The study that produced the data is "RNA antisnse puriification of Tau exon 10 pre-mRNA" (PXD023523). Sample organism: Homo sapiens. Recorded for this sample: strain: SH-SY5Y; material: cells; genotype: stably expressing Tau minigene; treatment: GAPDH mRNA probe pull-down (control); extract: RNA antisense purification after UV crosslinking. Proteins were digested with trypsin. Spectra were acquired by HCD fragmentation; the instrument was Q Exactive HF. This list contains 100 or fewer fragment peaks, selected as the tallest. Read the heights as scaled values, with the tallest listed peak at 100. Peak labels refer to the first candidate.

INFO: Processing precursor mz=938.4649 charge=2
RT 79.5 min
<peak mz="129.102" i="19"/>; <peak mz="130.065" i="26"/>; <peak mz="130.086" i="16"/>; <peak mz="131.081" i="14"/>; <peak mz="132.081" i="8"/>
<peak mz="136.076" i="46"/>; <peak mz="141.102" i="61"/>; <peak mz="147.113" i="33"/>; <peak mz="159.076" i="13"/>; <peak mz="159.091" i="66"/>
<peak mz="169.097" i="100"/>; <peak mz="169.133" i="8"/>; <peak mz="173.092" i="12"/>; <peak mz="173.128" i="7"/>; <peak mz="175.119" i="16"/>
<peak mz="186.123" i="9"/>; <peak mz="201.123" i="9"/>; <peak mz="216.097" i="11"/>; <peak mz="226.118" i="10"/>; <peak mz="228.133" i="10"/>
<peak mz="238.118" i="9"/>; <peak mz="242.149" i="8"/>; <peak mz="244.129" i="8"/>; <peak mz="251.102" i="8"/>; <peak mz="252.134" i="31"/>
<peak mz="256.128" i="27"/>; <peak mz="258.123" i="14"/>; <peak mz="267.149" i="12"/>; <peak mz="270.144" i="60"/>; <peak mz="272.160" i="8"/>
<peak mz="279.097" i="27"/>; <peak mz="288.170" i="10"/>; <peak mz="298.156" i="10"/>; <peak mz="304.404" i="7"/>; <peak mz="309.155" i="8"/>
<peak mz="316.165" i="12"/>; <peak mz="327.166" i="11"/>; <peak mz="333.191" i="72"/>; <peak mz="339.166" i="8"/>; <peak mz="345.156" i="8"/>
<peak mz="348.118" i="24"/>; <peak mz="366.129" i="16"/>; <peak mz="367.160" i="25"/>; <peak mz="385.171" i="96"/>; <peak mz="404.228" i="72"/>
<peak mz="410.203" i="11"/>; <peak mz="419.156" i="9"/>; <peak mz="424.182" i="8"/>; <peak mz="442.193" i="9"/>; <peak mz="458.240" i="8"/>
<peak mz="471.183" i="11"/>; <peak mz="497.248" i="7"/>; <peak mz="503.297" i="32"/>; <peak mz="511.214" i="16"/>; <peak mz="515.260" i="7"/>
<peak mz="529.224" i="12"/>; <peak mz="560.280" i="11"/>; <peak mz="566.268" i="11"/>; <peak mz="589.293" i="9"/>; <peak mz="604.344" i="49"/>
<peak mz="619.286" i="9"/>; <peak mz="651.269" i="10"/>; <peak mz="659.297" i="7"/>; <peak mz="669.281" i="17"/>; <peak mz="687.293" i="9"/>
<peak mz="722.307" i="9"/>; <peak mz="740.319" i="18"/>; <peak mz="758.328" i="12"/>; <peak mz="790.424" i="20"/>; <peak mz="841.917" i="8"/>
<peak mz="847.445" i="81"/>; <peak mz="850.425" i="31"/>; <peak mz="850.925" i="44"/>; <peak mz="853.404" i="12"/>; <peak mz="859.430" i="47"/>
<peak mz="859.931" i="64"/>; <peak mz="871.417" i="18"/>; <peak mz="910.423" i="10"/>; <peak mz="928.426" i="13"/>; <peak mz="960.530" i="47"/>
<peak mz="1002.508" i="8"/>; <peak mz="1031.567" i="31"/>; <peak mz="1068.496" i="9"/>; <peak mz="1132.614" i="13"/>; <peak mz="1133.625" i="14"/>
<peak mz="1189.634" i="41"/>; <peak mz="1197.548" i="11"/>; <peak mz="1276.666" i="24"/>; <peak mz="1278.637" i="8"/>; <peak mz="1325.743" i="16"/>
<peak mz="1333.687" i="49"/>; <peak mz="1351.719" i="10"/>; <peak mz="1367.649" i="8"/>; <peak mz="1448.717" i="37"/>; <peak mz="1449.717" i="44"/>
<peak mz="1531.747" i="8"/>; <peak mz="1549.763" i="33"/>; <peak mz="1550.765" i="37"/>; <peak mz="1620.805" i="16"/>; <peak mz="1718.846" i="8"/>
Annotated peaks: 169.10 [internal-AP], 385.17 [internal-PATD], 847.45 [y7], 404.23 [y3], 333.19 [y2], 159.09 [imm(W)], 859.93 [y17 2+ 13C], 141.10 [internal-AP-CO], 270.14 [internal-PAT], 604.34 [y5], 1333.69 [y13], 859.43 [y17 2+], 960.53 [y8], 850.93 [y17-H2O 2+ 13C], 1449.72 [y14 13C], 1189.63 [y11], 1448.72 [y14], 1550.77 [y15 13C], 1549.76 [y15], 147.11 [y1], 503.30 [y4], 1031.57 [y9], 850.43 [y17-H2O 2+], 252.13 [internal-PAT-H2O], 256.13 [b3], 1276.67 [y12], 790.42 [y6], 129.10 [y1-H2O], 669.28 [b8-H2O], 1620.81 [y16], 130.09 [y1-NH3], 131.08 [a2], 258.12 [internal-AW], 1133.63 [y10 13C], 1132.61 [y10], 159.08 [b2], 529.22 [internal-PATDGS], 316.17 [y2-NH3], 173.09 [internal-AT], 410.20 [b5-H2O], 327.17 [b4], 228.13 [a3], 442.19 [internal-PATDG], 687.29 [b8], 201.12 [internal-TV], 1068.50 [b13-H2O], 238.12 [b3-H2O], 1531.75 [y15-H2O], 272.16 [internal-TVA], 458.24 [internal-LGWT], 309.16 [b4-H2O], 345.16 [internal-GWT], 242.15 [internal-ALG], 659.30 [a8], 173.13 [internal-TV-CO]
Putative IDs:
* SAPATDGSGTALGWTVAWK | confident
Formula: C84H126N22O27 | Share of listed intensity explained: 75% | Bonds covered: 17 of 18 | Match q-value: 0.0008 | From protein: Streptavidin (P22629) | Protein's organism: Streptomyces avidinii | Observed mass: 1874.915 Da | Cleavage: one end was not made by the enzyme | Order not fixed by the main ion series: S1-A2